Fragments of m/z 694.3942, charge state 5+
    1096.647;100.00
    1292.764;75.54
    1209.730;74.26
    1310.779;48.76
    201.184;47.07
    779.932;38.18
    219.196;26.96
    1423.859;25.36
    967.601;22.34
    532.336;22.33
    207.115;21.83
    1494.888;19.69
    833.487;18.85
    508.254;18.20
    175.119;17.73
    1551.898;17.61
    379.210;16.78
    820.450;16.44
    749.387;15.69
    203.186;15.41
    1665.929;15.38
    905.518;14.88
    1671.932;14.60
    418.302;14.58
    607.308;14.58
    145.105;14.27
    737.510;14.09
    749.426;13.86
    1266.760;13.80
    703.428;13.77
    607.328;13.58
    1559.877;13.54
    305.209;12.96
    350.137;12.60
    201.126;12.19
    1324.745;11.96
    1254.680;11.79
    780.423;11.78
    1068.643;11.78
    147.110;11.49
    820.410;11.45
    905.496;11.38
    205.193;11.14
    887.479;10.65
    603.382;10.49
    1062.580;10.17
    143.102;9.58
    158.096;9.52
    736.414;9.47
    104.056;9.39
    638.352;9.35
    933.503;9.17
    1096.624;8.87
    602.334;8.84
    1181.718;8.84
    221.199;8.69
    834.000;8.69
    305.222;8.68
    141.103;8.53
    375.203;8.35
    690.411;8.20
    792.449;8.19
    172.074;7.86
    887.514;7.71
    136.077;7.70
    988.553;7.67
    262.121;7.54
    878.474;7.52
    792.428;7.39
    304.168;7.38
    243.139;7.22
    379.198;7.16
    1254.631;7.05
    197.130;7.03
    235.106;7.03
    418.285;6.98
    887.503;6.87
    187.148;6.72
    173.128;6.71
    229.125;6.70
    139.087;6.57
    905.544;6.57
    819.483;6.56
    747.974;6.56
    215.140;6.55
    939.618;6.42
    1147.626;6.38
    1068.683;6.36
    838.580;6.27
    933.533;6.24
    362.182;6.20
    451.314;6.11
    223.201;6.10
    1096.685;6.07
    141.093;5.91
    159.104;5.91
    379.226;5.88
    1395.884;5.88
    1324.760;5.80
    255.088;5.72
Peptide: (itraq8)-K(itraq8)TEEITLAGNMLSFDIGK(itraq8)VEFGR [0.99]
Mods: an iTRAQ 8-plex tag on the N-terminus, an iTRAQ 8-plex tag on K1 and an iTRAQ 8-plex tag on K18 | Chemical formula: C134[13C]21H255N38[15N]3O45S | Theoretical neutral mass: 3466.9262 Da | Precursor error: +2.4 ppm | Share of listed intensity explained: 45% | Backbone bonds with an ion: 17 of 22 | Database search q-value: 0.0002 | Observed mass: 3466.935 Da | Order not shown by the fragments: T2-E3, D15-K18, F21-G22
Marked peaks:
mz,ion
104.056,immonium M
175.119,y(1)
197.130,IT-H2O internal
215.140,IT internal
235.106,SF internal
304.168,y(5)++
350.137,SFD internal
362.182,y(3)-NH3
379.210,y(3)
508.254,y(4)
607.328,y(5)
703.428,b(7)-H2O++
736.414,y(10)++
737.510,b(1)
779.932,y(11)++
833.487,b(10)++
939.618,a(3)
967.601,b(3)
1096.647,b(4)
1209.730,b(5)
1292.764,b(6)-H2O
1310.779,b(6)
1324.760,y(9)
1423.859,b(7)
1494.888,b(8)
1551.898,b(9)
1671.932,y(12)

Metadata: The sample originates from Arachis hypogaea. The sample: run type: fraction series; material: shell; extract: high-pH reversed-phase peptide fraction; itraq channels: mixed treatment conditions. For digestion, trypsin was used. These spectra were measured on TripleTOF 5600.